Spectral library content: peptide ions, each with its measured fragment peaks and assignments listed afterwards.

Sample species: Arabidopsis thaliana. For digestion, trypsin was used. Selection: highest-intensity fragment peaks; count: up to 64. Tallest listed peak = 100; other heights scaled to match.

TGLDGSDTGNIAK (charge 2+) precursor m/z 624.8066
(140.6212 1%)
(143.1173 6%) = internal GL-28
(147.1120 3%) = y1
(159.0753 14%) = b2
(171.1119 6%) = internal GL
(183.1117 3%)
(201.1219 2%) = y2-17
(214.1533 1%)
(217.0813 2%) = internal DT
(218.1489 9%) = y2
(227.1380 2%)
(229.1178 6%) = internal LD
(254.1492 1%) = b3-18
(272.1584 9%) = b3
(286.1377 6%) = internal GLD
(387.1863 12%) = b4
(429.2789 2%)
(445.2728 2%) = y4
(502.2949 8%) = y5
(603.3425 22%) = y6
(628.2446 2%)
(646.2783 2%)
(718.3683 15%) = y7
(761.3378 2%)
(805.4026 16%) = y8
(831.3534 2%)
(848.3701 8%)
(862.4235 66%) = y9
(924.3935 2%)
(959.4356 7%) = y10-18
(977.4469 100%) = y10
(1031.4624 2%) = b11
(1090.5435 6%) = y11
Assignment confidence: 0.99

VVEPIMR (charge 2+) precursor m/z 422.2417
(141.1017 3%)
(147.1123 7%)
(155.1176 2%)
(157.1335 7%)
(169.0971 5%)
(171.1487 56%) = a2
(175.1184 19%) = y1
(181.0974 1%)
(183.1120 2%)
(183.1494 8%) = internal PI-28
(185.1285 2%)
(187.1443 1%)
(199.1433 25%) = b2
(199.1802 2%)
(201.1230 13%) = internal VE-28
(209.0923 2%)
(211.1432 3%) = internal PI
(214.1185 2%)
(229.1182 2%) = internal VE
(240.1339 1%)
(258.6511 8%) = y4^2
(260.1963 12%)
(273.1535 2%)
(276.1662 2%)
(283.1388 1%)
(285.1550 10%)
(289.1328 6%) = y2-17
(294.1811 2%)
(301.1515 1%)
(306.1590 16%) = y2
(328.6965 8%)
(329.1966 11%)
(341.1886 2%)
(344.1944 2%)
(354.1760 5%)
(356.2270 6%)
(359.2638 5%)
(372.1868 10%)
(382.1700 2%)
(384.2215 11%)
(413.7385 1%)
(419.2417 6%) = y3
(430.3007 7%)
(443.2609 2%)
(471.2549 9%)
(481.2488 2%)
(487.2937 10%)
(489.2957 7%)
(499.2679 9%) = y4-17
(506.2232 1%)
(516.2947 100%) = y4
(559.3329 3%)
(584.3365 2%)
(586.3887 7%)
(618.3174 6%)
(627.3245 19%) = y5-18
(628.3177 3%)
(643.4107 40%)
(645.3378 73%) = y5
(656.3812 6%)
(657.3885 12%)
(712.4348 2%)
(730.4443 67%)
(744.4055 28%) = y6
Assignment confidence: 0.99

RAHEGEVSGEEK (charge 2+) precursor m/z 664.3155
(147.1126 15%) = y1
(149.1067 4%)
(161.2958 4%)
(175.1196 7%)
(181.4063 5%)
(182.9940 5%)
(192.0560 5%)
(192.2816 5%)
(214.8360 6%)
(218.7570 7%)
(240.1340 8%)
(258.1456 31%) = y2-18
(276.1555 39%) = y2
(323.5376 7%)
(374.5085 11%)
(397.6105 7%)
(462.2216 15%) = y4
(494.2490 12%) = b4
(526.7410 24%) = b10^2
(549.2503 14%) = y5
(577.2563 11%) = y11-18^2
(591.2617 16%) = b11^2
(623.6990 10%)
(655.3132 84%) = precursor-18^2
(680.3067 41%) = b6
(779.3871 17%) = b7
(923.4389 31%) = b9
(953.0251 9%)
(964.4514 11%)
(1024.4796 12%) = a10
(1052.4705 100%) = b10
(1153.5225 12%) = y11-18
(1181.4978 52%) = b11
Assignment confidence: 0.99

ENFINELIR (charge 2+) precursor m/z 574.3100
(141.1015 1%)
(143.1176 1%)
(147.1120 2%)
(157.0605 1%)
(159.0910 18%)
(173.1278 2%)
(175.1181 18%) = y1
(181.0600 5%)
(187.1161 4%)
(199.0707 8%)
(200.1385 3%) = internal IN-28
(201.1229 6%)
(209.0542 3%)
(216.0974 2%) = a2
(226.0810 16%) = b2-18
(228.1350 1%) = internal IN
(233.1644 6%) = internal FI-28
(234.1231 2%)
(244.0943 25%) = b2
(258.1435 1%)
(261.1594 2%) = internal FI
(270.8990 1%)
(271.1755 6%) = y2-17
(282.1806 2%)
(283.2965 1%)
(286.1612 1%)
(287.1411 3%)
(288.2017 10%) = y2
(313.1267 1%)
(328.1281 8%)
(345.1548 8%)
(357.1751 9%) = internal INE
(359.1347 2%)
(373.1480 12%) = b3-18
(384.2592 2%) = y3-17
(391.1596 6%) = b3
(401.2853 13%) = y3
(441.2109 9%)
(459.2209 2%)
(501.3371 2%)
(504.2456 2%) = b4
(512.3208 2%) = y4-18
(530.3283 17%) = y4
(602.3818 7%)
(627.3454 8%) = y5-17
(644.3699 100%) = y5
(655.3415 9%)
(725.6946 2%)
(732.3893 2%)
(733.3864 9%)
(757.4537 56%) = y6
(788.4644 11%)
(846.4736 6%)
(904.5245 42%) = y7
(918.5261 2%)
(1019.5618 2%)
(1028.1409 2%)
Assignment confidence: 0.99